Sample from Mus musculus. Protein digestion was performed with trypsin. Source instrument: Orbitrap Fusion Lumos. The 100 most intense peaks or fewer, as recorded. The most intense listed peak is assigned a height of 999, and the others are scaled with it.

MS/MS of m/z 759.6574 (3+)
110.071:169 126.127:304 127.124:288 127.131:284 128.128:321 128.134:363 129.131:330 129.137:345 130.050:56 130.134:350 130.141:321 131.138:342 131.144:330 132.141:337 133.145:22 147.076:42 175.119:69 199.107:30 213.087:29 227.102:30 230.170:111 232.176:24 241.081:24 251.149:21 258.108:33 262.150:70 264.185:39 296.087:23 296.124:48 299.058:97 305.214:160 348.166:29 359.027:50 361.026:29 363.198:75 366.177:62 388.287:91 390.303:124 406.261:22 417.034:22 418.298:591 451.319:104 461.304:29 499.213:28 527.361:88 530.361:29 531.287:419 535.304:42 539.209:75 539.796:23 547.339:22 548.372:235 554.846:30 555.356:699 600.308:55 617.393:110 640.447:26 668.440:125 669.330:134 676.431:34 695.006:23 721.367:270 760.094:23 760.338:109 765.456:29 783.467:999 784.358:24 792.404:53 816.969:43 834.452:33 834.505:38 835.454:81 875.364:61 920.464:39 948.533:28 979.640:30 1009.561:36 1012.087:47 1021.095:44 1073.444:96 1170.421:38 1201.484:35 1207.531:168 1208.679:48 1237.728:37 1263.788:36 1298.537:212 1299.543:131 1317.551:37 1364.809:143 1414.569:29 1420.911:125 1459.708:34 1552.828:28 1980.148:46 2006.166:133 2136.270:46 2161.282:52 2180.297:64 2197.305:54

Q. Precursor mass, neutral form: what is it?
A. It comes to 2275.950 Da, via (m/z − 1.00728) × 3.

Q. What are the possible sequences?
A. [+304.2071]-IHIDPES[+79.9663]QDC[+57.0215]S[+79.9663]PATSR (confidence 0.99)

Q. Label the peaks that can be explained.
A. b(4) = 783.467, b(2) = 555.356, b(1) = 418.298, y(5) = 531.287, reporter ion = 128.134, reporter ion = 130.134, reporter ion = 129.137, reporter ion = 131.138, reporter ion = 132.141, reporter ion = 129.131, reporter ion = 131.144, reporter ion = 130.141, reporter ion = 128.128, reporter ion = 126.127, reporter ion = 127.124, reporter ion = 127.131, immonium H = 110.071, cleaved tag = 305.214, b(3) = 668.440, a(1) = 390.303, a(2) = 527.361, y(3) = 363.198, y(2) = 262.150, y(1) = 175.119, int. HID = 366.177, y(8)-H3PO4 = 875.364, y(6)-H3PO4 = 600.308, y(10)-H3PO4 = 1170.421, b(6) = 1009.561, int. PE-CO = 199.107, int. PE = 227.102, int. DP = 213.087, b(4)-H2O = 765.456, a(3) = 640.447, b(7)-H3PO4^2+ = 539.796, reporter ion = 133.145, int. HI = 251.149

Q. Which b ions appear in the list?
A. b1, b2, b3, b4 and b6.

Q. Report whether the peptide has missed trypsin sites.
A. None.

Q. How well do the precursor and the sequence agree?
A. The calculated m/z is 759.6575, so the error is -0.1 ppm.

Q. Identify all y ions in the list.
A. y1, y2, y3 and y5.